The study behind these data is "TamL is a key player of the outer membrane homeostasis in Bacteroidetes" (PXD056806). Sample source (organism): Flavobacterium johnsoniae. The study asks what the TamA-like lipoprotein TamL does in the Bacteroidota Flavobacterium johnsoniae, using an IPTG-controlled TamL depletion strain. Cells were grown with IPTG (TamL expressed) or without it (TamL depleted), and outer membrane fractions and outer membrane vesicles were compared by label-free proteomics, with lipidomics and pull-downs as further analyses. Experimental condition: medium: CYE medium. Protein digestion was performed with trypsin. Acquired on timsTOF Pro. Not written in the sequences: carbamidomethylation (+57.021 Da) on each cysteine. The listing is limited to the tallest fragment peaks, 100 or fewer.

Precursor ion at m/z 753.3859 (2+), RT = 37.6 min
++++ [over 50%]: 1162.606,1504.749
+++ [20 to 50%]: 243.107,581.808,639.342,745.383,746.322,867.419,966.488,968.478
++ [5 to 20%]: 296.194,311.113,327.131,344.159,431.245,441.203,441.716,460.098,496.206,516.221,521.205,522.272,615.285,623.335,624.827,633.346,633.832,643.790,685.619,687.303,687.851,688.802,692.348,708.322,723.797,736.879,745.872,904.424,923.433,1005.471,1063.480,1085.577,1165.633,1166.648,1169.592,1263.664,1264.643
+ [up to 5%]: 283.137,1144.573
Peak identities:
- y7+, 867.419
- y8+ +V, 966.488
- y10+ +PV, 1162.606
- y10++, 581.808
- y11+ +T, 1263.664
- b2+ +NQ, 243.107
- b3+ +T, 344.159
- b4+ +P, 441.203
- b6+ +VV, 639.342
- b9+ +SQN, 968.478
- y11-H2O++, 623.335
- y12-NH3++, 687.851
- b3-NH3+, 327.131
- b5-H2O+, 522.272
- int. PVV, 296.194
Assignment: NQTPVVSQNYDLK
Probability correct: 0.99
Runners-up: none in contention
Modified residues: none
Elemental formula: C65H104N18O23
Backbone bonds with an ion: 6 of 12
Protein: Alpha-2-macroglobulin domain protein (Fjoh_0415, A5FMW7)
Position in protein: 429-441
Protein's organism: Flavobacterium johnsoniae